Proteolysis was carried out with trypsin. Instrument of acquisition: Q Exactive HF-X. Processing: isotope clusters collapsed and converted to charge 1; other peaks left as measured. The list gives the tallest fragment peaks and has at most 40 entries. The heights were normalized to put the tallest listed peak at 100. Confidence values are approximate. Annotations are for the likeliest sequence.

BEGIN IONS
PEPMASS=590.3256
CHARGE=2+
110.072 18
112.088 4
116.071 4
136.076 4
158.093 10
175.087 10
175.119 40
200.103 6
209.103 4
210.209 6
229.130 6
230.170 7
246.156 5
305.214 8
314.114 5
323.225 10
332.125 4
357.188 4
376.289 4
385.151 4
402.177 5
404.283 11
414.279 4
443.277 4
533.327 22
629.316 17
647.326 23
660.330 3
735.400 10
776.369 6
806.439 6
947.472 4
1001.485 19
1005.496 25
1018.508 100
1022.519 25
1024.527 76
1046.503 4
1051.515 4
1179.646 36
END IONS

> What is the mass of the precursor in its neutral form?
The value is 1178.637 Da, the product of (m/z − 1.00728) and 2.

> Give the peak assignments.
ion	m/z
imm(R-17)	112.088
y1-17	158.093
y1	175.119
y2-17	229.130
y2	246.156
intact tag	305.214
y3-17	357.188
a1	376.289
internal W(+15.99)AQ	402.177
b1	404.283
b2	533.327
y5	647.326
b3	735.400
y6	776.369
b4	806.439
parent	1179.646

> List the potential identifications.
#1 (+304.21)-VEW(+15.99)AQAR (90%)

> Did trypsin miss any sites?
Missed sites: 0.

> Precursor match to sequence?
The m/z should be 590.3257 in theory, so the error is -0.2 ppm.

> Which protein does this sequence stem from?
Carnitine O-palmitoyltransferase 1, muscle isoform (CPT1B, Q92523), residues 390 to 396.

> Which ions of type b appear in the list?
b1, b2, b3 and b4.